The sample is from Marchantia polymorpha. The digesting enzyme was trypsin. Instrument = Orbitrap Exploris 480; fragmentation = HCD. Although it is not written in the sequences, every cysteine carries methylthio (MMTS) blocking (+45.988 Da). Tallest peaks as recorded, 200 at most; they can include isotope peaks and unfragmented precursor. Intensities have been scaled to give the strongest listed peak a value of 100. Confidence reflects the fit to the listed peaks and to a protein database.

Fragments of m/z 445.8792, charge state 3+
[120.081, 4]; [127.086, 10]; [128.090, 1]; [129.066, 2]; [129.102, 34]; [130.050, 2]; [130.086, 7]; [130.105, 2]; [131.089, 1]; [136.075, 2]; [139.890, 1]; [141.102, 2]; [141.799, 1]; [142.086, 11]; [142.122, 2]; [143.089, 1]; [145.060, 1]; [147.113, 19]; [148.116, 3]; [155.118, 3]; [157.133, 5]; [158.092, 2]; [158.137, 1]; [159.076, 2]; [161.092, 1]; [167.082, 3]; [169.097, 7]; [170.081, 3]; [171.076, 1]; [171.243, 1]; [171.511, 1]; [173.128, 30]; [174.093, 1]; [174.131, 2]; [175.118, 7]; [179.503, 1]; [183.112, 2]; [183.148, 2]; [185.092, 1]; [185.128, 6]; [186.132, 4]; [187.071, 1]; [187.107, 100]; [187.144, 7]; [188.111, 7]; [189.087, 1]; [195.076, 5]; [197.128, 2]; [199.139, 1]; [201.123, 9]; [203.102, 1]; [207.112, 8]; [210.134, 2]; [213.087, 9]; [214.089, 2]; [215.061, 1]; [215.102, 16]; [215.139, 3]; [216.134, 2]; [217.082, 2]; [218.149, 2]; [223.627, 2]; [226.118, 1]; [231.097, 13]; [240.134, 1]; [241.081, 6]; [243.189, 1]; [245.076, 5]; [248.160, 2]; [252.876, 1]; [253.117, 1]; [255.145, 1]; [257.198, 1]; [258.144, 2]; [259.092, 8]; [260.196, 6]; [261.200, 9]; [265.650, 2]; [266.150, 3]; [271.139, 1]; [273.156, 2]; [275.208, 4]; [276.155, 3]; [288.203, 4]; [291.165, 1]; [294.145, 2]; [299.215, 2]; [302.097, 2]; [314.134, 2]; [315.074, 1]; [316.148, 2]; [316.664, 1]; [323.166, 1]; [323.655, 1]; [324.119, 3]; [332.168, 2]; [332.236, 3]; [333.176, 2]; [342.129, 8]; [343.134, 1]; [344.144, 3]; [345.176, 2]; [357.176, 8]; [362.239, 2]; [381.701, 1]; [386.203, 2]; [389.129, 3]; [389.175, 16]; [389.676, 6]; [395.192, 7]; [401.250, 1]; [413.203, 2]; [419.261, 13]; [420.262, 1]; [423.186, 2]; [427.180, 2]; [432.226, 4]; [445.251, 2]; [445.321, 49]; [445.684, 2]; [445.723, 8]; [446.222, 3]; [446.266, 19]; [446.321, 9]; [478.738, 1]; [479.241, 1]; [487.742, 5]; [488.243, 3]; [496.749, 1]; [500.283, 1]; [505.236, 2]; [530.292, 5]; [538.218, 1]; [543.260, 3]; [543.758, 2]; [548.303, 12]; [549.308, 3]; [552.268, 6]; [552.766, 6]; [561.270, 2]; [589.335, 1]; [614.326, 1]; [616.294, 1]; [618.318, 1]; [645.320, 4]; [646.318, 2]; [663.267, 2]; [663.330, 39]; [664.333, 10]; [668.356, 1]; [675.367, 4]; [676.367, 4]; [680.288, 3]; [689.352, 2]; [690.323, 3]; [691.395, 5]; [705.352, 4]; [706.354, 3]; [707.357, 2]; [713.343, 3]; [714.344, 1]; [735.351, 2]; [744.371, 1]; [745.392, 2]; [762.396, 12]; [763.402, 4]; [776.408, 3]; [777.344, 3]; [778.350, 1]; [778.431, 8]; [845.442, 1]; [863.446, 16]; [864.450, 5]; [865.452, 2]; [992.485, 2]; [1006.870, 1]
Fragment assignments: y1-H2O = 129.10, y1-NH3 = 130.09, y1-H2O 13C = 130.11, y1-NH3 13C = 131.09, int(GS) = 145.06, y1 = 147.11, y1 13C = 148.12, int(EG-CO) = 159.08, int(TV-CO) = 173.13, int(TV-CO) 13C = 174.13, int(TV-H2O) = 183.11, int(EG) = 187.07, a2 = 187.11, a2 13C = 188.11, int(TV) = 201.12, int(ET-CO) = 203.10, y4^2 = 210.13, int(ET-H2O) = 213.09, int(ET-H2O) 13C = 214.09, b2 = 215.10, int(SK) = 216.13, int(DE-CO) = 217.08, int(ET) = 231.10, int(EE-H2O) = 241.08, int(DE) = 245.08, int(GSK-H2O) = 255.15, y2-H2O = 257.20, int(EE) = 259.09, y5-H2O^2 = 265.65, int(GSK) = 273.16, y2 = 275.21, int(DEG) = 302.10, a3 = 316.15, y6-H2O^2 = 323.17, y6-NH3^2 = 323.66, y6^2 = 332.17, b3 = 344.14, y3 = 362.24, y7^2 = 381.70, int(DEGS) = 389.13, y4-H2O = 401.25, y4 = 419.26, y4 13C = 420.26, y8^2 = 432.23, y9-H2O^2 = 487.74, y9-H2O^2 13C = 488.24, y9^2 = 496.75, y5-H2O = 530.29, y5 = 548.30, y5 13C = 549.31, y10-H2O^2 = 552.27, y10-H2O^2 13C = 552.77, y10^2 = 561.27, y6-H2O = 645.32, y6-H2O 13C = 646.32, y6 = 663.33, y6 13C = 664.33, y7 = 762.40, y7 13C = 763.40, y8-H2O = 845.44, y8 = 863.45, y8 13C = 864.45, y8 13C2 = 865.45, y9 = 992.49
Shortlist:
#1 DVEETVDEGSKK, very high
PTMs: none; Cleavages seen: 10 of 11; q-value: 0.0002; Protein: RNA helicase (AXG93_1467s1250, A0A176WLM4); Protein positions: 32-43; Peptide ends: one end was not made by the enzyme; Order not shown by the fragments: D1-V2